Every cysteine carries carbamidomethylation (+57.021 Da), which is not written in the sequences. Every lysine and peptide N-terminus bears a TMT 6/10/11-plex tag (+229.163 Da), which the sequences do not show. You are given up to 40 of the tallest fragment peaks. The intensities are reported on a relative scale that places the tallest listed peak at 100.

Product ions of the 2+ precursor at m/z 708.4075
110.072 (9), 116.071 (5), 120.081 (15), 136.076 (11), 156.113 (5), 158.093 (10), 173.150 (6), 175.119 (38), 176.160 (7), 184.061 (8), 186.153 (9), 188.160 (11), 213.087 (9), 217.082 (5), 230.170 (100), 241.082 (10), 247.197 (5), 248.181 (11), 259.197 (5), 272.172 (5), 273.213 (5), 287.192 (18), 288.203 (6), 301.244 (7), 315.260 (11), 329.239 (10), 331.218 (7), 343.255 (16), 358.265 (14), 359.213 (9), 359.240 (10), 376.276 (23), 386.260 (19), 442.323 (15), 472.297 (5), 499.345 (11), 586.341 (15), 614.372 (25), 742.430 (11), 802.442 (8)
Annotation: {"175.12": "y1", "288.20": "y2", "359.24": "y3", "802.44": "y7", "287.19": "b1", "386.26": "b2", "499.35": "b3", "614.37": "b4", "742.43": "b5", "158.09": "y1-NH3", "259.20": "a1", "358.27": "a2", "230.17": "intact tag"}
Peptide call: GVLDQVSEAIR (0.99)
Theoretical neutral mass: 1414.7983 Da | Share of listed intensity explained: 52% | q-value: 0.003 | Neutral mass: 1414.800 Da | Specificity: one end was not made by the enzyme

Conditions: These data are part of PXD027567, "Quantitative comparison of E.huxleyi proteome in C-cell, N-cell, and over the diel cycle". Sample from Emiliania huxleyi. enzyme=trypsin. The spectra come from Q Exactive HF, and fragmentation was by HCD.